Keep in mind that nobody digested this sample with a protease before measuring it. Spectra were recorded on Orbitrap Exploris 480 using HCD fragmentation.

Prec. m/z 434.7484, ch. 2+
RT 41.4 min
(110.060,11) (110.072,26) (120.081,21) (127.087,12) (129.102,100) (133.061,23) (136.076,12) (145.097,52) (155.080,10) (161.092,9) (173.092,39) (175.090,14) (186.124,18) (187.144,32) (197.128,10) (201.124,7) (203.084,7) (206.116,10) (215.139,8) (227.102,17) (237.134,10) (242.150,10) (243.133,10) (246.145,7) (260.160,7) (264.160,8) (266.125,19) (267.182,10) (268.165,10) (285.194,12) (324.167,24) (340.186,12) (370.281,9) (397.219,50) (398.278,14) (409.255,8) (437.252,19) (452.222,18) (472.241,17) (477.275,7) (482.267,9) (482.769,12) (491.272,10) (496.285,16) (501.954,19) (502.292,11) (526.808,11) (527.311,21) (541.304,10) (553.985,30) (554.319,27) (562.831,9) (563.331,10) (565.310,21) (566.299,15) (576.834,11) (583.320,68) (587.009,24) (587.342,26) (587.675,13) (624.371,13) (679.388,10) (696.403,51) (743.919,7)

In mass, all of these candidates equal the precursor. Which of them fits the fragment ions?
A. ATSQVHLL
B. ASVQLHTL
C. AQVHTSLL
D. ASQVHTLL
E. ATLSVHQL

ATLSVHQL, listed as E. The number of matched b and y ions is 2 for A, 1 for B, 0 for C, 1 for D and 6 for E.

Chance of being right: 0.99
Ion assignments:
110.072	imm H
145.097	a2
155.080	b2-18
173.092	b2
242.150	y2-18
243.133	y2-17
260.160	y2
268.165	b3-18
324.167	int. SVH
397.219	y3
437.252	int. LSVH
452.222	int. SVHQ
496.285	y4
565.310	y5-18
566.299	y5-17
583.320	y5
696.403	y6